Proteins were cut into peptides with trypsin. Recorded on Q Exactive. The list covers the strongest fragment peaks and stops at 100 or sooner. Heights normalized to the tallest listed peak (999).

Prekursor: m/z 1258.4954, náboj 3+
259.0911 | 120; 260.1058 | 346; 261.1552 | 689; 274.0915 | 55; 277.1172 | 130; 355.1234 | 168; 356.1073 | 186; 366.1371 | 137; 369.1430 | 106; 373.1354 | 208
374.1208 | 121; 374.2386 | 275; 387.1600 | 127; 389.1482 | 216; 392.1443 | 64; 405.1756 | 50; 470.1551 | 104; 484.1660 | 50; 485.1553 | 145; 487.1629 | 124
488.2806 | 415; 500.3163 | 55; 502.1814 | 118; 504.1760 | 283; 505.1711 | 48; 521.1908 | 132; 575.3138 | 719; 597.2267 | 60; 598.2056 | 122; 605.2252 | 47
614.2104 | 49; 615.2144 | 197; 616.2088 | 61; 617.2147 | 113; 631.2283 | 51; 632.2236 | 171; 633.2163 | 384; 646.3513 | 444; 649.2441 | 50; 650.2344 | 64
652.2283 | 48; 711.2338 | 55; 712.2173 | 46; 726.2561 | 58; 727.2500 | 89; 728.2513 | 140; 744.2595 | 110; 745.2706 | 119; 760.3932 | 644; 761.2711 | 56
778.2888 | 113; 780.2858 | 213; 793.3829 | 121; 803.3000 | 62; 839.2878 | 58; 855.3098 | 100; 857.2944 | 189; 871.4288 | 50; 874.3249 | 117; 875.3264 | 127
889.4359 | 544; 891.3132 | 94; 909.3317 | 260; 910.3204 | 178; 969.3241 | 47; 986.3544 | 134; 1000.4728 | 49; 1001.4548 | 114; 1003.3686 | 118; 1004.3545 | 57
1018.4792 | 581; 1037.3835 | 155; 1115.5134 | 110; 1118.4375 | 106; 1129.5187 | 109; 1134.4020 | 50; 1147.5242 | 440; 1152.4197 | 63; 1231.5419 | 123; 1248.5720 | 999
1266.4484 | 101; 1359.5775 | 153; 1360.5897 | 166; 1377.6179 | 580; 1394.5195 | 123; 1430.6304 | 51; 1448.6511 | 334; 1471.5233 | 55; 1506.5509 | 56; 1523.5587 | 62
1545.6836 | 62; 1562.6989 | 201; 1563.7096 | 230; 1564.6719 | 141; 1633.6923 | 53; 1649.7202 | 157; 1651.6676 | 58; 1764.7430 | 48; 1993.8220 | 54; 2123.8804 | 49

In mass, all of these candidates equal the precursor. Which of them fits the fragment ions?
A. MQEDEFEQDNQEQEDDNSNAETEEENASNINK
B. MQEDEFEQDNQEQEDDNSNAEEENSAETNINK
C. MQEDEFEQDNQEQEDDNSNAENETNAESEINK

A. For the b and y ions, the match counts are 26 for A, 20 for B and 19 for C.

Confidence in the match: 99%
Assignments:
* 261.16 = y2
* 374.24 = y3
* 488.28 = y4
* 575.31 = y5
* 646.35 = y6
* 760.39 = y7
* 889.44 = y8
* 1018.48 = y9
* 1147.52 = y10
* 1248.57 = y11
* 1377.62 = y12
* 1448.65 = y13
* 1562.70 = y14
* 1649.72 = y15
* 1993.82 = y18
* 260.11 = b2
* 389.15 = b3
* 504.18 = b4
* 633.22 = b5
* 780.29 = b6
* 909.33 = b7
* 1037.38 = b8
* 1152.42 = b9
* 1266.45 = b10
* 1394.52 = b11
* 1523.56 = b12
* 871.43 = y8-18
* 1000.47 = y9-18
* 1001.45 = y9-17
* 1129.52 = y10-18
* 1231.54 = y11-17
* 1360.59 = y12-17
* 1430.63 = y13-18
* 615.21 = b5-18
* 891.31 = b7-18
* 1134.40 = b9-18
* 605.23 = a5
* 259.09 = EE internal
* 277.12 = EF internal
* 355.12 = QED-18 internal
* 356.11 = EDE-18 internal
* 373.14 = QED internal
* 374.12 = EDE internal
* 387.16 = NSNA internal
* 392.14 = DEF internal
* 405.18 = FEQ internal
* 502.18 = QEDE internal
* 521.19 = EDEF internal
* 1563.71 = y14 iso1